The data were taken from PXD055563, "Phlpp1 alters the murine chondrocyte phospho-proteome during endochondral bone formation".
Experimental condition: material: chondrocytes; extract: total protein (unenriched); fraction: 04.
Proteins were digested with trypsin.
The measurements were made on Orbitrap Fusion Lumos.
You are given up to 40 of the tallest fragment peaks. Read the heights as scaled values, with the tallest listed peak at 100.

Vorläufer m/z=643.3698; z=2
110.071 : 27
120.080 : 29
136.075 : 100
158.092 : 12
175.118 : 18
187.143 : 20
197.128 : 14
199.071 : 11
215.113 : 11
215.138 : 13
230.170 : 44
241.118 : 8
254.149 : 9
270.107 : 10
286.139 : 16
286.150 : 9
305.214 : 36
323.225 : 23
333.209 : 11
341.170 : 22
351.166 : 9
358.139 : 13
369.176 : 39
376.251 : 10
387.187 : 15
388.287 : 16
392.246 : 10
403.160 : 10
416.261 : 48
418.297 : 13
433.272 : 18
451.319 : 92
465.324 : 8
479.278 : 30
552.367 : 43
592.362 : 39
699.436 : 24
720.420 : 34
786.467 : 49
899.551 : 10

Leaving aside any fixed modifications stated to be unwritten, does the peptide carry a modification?
Yes. Reportable: a TMTpro tag on K9.

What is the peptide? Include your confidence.
1) DGLTISFTK[TMTpro], probability 99%

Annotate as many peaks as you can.
451.32 is y(1), 786.47 is y(4), 552.37 is y(2), 369.18 is b(4)-H2O, 305.21 is cleaved tag, 120.08 is imm. F, 699.44 is y(3), 286.14 is b(3), 387.19 is b(4), 899.55 is y(5)

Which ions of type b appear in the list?
b3 and b4.